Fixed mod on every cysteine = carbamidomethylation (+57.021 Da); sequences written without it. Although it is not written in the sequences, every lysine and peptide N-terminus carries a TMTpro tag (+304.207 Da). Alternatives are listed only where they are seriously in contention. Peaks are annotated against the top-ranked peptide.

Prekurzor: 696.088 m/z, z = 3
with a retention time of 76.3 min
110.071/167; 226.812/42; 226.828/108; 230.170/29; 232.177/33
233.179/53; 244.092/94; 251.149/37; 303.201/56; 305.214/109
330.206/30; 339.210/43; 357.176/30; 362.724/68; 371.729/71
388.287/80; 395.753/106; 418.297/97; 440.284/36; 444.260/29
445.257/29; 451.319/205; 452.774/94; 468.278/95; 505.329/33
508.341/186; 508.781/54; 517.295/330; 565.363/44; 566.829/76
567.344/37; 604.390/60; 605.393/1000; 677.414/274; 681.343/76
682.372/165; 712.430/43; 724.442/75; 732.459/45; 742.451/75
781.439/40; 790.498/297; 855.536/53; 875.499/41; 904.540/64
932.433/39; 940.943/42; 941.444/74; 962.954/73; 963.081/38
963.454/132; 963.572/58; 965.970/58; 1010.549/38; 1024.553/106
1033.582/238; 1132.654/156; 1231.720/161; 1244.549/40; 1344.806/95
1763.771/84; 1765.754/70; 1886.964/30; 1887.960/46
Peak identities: 451.319 = y1 +K; 508.341 = y2 +G; 605.393 = y3 +P; 303.201 = y3^2+; 742.451 = y4 +H; 371.729 = y4^2+; 855.536 = y5 +L; 418.297 = b1 +I; 505.329 = b2 +S; 677.414 = b4 +TA; 790.498 = b5 +I; 904.540 = b6 +N; 1033.582 = b7 +E; 1132.654 = b8 +V; 1231.720 = b9 +V; 1344.806 = b10 +L; 724.442 = y4-18; 244.092 = int. NE; 251.149 = int. LH; 357.176 = int. INE; 110.071 = Imm-H; 305.214 = whole tag
Rank 1: ISTAINEVVLHPGK
Conf.: confident
Modifications: only the fixed ones
Elemental formula: C82[13C]14H162N20[15N]4O26
Calculated mass: 2085.2443 Da
Backbone bonds with an ion: 12 of 13
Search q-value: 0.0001

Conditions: Digested with trypsin. Which instrument? Orbitrap Fusion Lumos.